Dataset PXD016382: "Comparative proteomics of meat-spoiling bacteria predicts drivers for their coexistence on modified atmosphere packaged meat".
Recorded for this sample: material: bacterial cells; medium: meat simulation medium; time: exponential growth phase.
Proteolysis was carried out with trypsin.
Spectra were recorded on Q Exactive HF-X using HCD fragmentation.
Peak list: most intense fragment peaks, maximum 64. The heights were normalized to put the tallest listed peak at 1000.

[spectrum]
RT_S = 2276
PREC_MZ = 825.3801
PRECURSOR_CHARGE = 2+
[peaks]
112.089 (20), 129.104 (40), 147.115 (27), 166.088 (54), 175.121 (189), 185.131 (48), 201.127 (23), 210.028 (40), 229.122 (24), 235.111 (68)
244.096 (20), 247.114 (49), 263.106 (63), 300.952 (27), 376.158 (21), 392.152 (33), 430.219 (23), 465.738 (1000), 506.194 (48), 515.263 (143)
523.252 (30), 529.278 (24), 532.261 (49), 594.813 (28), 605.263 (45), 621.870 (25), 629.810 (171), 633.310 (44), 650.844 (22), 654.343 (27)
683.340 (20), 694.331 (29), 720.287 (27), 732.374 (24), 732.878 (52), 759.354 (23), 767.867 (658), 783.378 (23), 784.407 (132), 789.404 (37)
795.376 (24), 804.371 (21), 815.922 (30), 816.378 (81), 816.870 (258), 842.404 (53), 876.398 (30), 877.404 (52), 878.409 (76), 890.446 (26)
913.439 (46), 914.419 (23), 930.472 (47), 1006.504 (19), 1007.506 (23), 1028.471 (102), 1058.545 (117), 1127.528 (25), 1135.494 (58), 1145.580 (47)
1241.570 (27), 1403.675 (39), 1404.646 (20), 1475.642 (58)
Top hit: DFENVDAGMRPNER
Confidence: 99%
Competing matches: none close
Mods: none | Precursor error: +11.7 ppm
Annotation:
  465.738 y8++
  767.867 y13++
  816.870 prec-NH3++
  175.121 y1
  629.810 y11++
  515.263 y4
  1028.471 y9-NH3
  816.378 prec-H2O++
  235.111 a2
  263.106 b2
  1475.642 b13
  1135.494 b10
  842.404 y7-NH3
  506.194 b4
  930.472 y8
  913.439 y8-NH3
  605.263 b5
  392.152 b3
  523.252 y9++
  694.331 y12++
  720.287 b6
  654.343 y5-NH3
  759.354 y13-NH3++
  430.219 y7++
  112.089 imm R-NH3
  244.096 EN internal
Another precursor seems to contribute: VM(ox)EESPATGVTPEMR (2+, m/z 825.39): b2 247.114, b3 376.158, y4 532.261, y5 633.310, y7 789.404, y8 890.446, y10 1058.545, y11 1145.580